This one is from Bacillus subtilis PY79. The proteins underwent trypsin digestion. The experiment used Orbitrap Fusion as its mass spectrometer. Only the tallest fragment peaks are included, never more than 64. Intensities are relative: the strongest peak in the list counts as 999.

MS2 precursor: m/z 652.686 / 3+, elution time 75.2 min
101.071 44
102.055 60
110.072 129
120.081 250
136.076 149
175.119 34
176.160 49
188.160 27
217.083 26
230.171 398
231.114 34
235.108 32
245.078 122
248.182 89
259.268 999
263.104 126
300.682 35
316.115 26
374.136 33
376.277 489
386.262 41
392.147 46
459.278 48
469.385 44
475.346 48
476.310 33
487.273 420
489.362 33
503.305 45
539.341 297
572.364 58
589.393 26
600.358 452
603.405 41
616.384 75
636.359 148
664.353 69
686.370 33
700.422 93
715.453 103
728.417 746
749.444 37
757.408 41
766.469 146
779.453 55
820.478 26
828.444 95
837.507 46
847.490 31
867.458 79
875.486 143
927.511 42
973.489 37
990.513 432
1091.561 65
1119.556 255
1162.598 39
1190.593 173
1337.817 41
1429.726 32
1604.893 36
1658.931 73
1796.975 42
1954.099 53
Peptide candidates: {"[TMT6plex]-QELQFDEAINYK[TMT6plex]": "99%"}
Mods: a TMT 6/10/11-plex tag on the N-terminus and a TMT 6/10/11-plex tag on K12
Calculated mass: 1955.0406 Da
Matched intensity: 68%
Protein match: Putative NADP-dependent oxidoreductase YfmJ (yfmJ, O34812)
Organism: Bacillus subtilis
Order not fixed by the main ion series: Q1-E2, I9-N10
Peak identities:
376.277: y1 +K[TMT6plex]
539.341: y2 +Y
766.469: y4 +IN
837.507: y5 +A
487.273: b2 +[TMT6plex]-QE
600.358: b3 +L
728.417: b4 +Q
875.486: b5 +F
990.513: b6 +D
1119.556: b7 +E
1190.593: b8 +A
636.359: y3-NH3
749.444: y4-NH3
820.478: y5-NH3
973.489: b6-NH3
459.278: a2
572.364: a3
700.422: a4
847.490: a5
1091.561: a7
1162.598: a8
217.083: int(DE-CO)
235.108: int(FD-CO)
245.078: int(DE)
263.104: int(FD)
316.115: int(DEA)
374.136: int(FDE-H2O)
392.147: int(FDE)
101.071: imm Q
102.055: imm E
120.081: imm F
136.076: imm Y
230.171: cleaved tag